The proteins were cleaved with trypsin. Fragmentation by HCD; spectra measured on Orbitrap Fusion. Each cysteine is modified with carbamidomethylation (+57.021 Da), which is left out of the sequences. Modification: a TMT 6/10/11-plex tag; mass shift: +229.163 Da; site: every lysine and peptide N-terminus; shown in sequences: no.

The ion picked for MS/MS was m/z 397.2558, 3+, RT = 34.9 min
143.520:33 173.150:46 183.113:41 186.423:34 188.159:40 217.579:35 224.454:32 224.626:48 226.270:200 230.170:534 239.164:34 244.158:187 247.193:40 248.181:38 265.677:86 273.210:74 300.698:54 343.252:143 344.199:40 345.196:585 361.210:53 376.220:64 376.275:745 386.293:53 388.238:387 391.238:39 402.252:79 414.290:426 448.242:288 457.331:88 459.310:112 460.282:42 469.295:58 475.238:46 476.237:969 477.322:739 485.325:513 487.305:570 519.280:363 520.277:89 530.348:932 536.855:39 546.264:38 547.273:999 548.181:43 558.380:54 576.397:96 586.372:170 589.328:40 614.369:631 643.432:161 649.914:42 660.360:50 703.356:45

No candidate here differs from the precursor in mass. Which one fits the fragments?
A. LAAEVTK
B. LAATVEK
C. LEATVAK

A, namely LAAEVTK. Count the b and y ions that match: 7 for A, 5 for B and 2 for C.

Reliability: 98%
Assignments: 230.170 is tag ion; 239.164 is y2(2+); 343.252 is b1; 376.275 is y1; 386.293 is a2; 414.290 is b2; 457.331 is a3; 459.310 is y2-18; 477.322 is y2; 485.325 is b3; 558.380 is y3-18; 586.372 is a4; 614.369 is b4